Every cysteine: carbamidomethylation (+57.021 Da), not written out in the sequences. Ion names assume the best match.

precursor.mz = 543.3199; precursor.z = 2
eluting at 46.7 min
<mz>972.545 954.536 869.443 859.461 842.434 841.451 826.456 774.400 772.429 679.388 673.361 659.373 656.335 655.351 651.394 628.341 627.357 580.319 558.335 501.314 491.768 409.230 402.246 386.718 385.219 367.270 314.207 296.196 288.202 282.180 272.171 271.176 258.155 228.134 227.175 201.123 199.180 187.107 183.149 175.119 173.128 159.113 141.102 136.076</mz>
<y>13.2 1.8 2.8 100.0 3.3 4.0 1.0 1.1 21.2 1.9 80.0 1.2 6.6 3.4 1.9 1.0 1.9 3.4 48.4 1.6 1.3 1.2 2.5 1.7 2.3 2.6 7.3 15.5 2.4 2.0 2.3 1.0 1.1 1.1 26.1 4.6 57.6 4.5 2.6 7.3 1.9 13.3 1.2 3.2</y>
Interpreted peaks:
int. SV-CO: 159.11
int. LS-CO: 173.13
y1: 175.12
int. SV: 187.11
a2: 199.18
int. LS: 201.12
b2: 227.18
int. NL: 228.13
y2-NH3: 271.18
y2: 288.20
b3-H2O: 296.20
b3: 314.21
y3-NH3: 385.22
y7 2+: 386.72
y3: 402.25
y4: 501.31
y5: 558.34
y6-NH3: 656.34
y6: 673.36
y7: 772.43
y8-H2O: 841.45
y8-NH3: 842.43
y8: 859.46
y9-H2O: 954.54
y9: 972.55
Leading candidate: ILSVN(deam)GVNLR (confident)
Modified residues: deamidation on N5
Molecular formula: C47H84N14O15
Theoretical neutral mass: 1084.6241 Da
Error: +1.1 ppm
Explained intensity: 92%
Backbone bonds with an ion: 9 of 9
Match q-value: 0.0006
Protein match: Disks large homolog 3 (Dlg3, P70175)
Taxon: Mus musculus
Measured neutral mass: 1084.625 Da

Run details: Species: Mus musculus. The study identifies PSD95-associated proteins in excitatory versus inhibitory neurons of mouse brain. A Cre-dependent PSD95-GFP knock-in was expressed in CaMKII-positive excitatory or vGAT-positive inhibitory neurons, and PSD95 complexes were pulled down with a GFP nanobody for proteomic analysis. Recorded for this sample: genotype: PSD95-GFP knock-in, Cre in vGAT inhibitory neurons; neuron type: inhibitory; extract: GFP nanobody pull-down of PSD95 complexes. The protein sample was treated with trypsin for digestion. The fragmentation method was HCD, and the measurements were made on LTQ.